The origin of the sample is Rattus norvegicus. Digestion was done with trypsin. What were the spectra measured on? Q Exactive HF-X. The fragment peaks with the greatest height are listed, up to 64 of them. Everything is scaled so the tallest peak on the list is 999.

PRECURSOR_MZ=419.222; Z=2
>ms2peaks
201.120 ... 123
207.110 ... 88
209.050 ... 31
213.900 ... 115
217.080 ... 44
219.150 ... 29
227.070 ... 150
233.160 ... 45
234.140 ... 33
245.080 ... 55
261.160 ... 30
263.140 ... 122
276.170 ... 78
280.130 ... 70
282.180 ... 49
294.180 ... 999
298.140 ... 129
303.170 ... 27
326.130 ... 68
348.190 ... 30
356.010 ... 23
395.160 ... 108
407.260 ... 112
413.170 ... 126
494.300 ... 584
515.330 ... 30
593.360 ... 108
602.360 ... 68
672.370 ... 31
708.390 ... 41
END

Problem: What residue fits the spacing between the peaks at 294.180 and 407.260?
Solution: The peaks are 113.080 apart, matching leucine or isoleucine (L/I) with residue mass 113.084.

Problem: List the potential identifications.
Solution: EDVSIFK, probability 99%

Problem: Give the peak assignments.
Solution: 294.18 is y2+, 407.26 is y3+, 494.30 is y4+, 593.36 is y5+, 708.39 is y6+, 245.08 is b2+, 276.17 is y2-H2O+, 227.07 is b2-H2O+, 326.13 is b3-H2O+, 413.17 is b4-H2O+, 217.08 is a2+, 261.16 is int IF, 348.19 is int SIF